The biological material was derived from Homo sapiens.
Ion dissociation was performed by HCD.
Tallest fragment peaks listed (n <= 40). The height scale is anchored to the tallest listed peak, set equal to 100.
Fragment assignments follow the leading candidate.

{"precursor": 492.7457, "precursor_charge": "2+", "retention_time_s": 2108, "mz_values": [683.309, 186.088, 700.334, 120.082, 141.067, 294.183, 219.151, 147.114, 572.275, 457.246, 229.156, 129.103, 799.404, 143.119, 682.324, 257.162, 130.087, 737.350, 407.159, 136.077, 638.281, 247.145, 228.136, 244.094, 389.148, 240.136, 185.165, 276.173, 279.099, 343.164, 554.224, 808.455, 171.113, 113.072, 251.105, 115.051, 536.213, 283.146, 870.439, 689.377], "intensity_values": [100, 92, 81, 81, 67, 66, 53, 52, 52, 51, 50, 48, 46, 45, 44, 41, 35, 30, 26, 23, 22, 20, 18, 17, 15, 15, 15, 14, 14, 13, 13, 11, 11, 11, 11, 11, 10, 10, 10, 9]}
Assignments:
y1	147.114
y2	294.183
y3	457.246
y4	572.275
y5	700.334
y6	799.404
y7	870.439
b2	115.051
b3	186.088
y1-18	129.103
y1-17	130.087
y2-18	276.173
y5-18	682.324
y5-17	683.309
internal-AV-28	143.119
internal-AV	171.113
internal-VQ	228.136
internal-QD	244.094
internal-DY-28	251.105
internal-DY	279.099
internal-VQD	343.164
internal-QDY	407.159
internal-QDYF	554.224
immonium F	120.082
immonium Y	136.077
Best candidate: GGAVQDYFK
Chance of being right: 0.99
Runners-up: n/a
PTMs: none; Chemical formula: C45H65N11O14; Theoretical neutral mass: 983.4712 Da; Precursor error: +5.7 ppm; Source protein: tRNA (guanine(6)-N(2))-methyltransferase THUMP3 (THUMPD3, Q9BV44); Residues: 250-258; Taxon: Homo sapiens; Measured neutral mass: 983.477 Da